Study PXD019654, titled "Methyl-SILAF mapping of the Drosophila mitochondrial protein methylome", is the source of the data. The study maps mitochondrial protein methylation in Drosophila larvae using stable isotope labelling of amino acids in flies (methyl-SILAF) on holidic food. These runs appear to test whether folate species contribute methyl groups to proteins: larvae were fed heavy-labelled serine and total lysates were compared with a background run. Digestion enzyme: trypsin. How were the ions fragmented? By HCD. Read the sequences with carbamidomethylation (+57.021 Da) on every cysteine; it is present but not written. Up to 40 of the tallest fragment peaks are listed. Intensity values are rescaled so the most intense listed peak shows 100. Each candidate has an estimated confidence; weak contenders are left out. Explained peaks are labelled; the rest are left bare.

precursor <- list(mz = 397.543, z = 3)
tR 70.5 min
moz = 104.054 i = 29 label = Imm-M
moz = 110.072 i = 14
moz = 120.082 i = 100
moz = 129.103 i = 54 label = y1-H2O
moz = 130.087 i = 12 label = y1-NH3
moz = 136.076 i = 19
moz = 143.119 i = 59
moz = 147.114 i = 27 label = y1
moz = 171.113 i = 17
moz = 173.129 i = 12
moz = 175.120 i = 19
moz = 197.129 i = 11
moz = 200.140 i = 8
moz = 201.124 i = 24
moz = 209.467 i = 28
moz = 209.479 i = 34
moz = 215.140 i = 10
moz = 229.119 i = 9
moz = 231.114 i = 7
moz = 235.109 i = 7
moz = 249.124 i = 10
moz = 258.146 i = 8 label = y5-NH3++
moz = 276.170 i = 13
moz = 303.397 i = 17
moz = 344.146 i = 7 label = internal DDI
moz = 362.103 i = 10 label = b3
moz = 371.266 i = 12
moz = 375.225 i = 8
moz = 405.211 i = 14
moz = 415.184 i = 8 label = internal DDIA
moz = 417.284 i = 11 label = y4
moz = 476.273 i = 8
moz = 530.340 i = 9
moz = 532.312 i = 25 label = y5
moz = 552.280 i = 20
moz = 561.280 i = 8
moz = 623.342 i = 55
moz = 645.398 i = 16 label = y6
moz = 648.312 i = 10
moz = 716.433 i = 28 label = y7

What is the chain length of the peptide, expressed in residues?
Length: 11 residues.

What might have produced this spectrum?
MDDIALDAAKK
Confidence: almost certain
Not ruled out: none

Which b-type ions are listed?
b3.

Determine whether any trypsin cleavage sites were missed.
1, after K10.